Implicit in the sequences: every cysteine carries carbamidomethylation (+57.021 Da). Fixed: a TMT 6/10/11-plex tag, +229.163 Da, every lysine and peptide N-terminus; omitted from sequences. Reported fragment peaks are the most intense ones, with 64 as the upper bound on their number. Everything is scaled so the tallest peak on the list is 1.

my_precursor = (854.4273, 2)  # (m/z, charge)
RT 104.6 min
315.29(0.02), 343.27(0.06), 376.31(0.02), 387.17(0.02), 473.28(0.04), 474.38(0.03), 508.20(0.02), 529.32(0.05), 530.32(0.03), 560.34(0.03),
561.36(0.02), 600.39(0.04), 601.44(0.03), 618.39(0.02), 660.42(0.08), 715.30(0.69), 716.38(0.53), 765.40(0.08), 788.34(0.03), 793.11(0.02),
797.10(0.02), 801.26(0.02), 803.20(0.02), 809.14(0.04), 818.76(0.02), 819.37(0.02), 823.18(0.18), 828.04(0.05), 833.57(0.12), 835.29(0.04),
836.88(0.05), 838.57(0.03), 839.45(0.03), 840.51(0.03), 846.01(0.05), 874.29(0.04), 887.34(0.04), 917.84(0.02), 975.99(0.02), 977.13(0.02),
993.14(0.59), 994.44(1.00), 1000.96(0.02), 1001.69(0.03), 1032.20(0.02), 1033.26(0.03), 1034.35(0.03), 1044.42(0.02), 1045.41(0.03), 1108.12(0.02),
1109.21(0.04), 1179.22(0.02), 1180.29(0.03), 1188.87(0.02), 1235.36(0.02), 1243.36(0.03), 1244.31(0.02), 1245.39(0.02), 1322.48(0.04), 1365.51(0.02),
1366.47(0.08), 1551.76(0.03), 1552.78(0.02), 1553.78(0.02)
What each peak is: 839.45 y_7; 1365.51 y_12; 343.27 b_1 +L; 529.32 b_2 +W; 600.39 b_3 +A; 715.30 b_4 +D; 315.29 a_1
Best match: LWADPGAQACFSR
Assignment confidence: 90%
Formula: C73[13C]4H115N20[15N]O21S
Calculated monoisotopic mass: 1706.8402 Da
Bonds covered: 5 of 12
Protein: Guanine nucleotide-binding protein G(z) subunit alpha (GNAZ, P19086)
Location: 131-143
Species: Homo sapiens
Precursor neutral mass: 1706.840 Da
Order not shown by the fragments: P5-G6, A7-R13

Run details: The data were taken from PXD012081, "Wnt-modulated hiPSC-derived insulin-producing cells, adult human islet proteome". The material is from Homo sapiens. Conditions of this sample: run type: fraction series; material: hiPSC-derived pancreatic endocrine cells and adult pancreatic islets (mixed in TMT pool); extract: basic pH reversed-phase peptide fraction. The protein sample was treated with trypsin for digestion. Mass spectrometer Orbitrap Fusion, fragmentation CID. Fragments were measured at unit resolution, so match them within 0.5 m/z.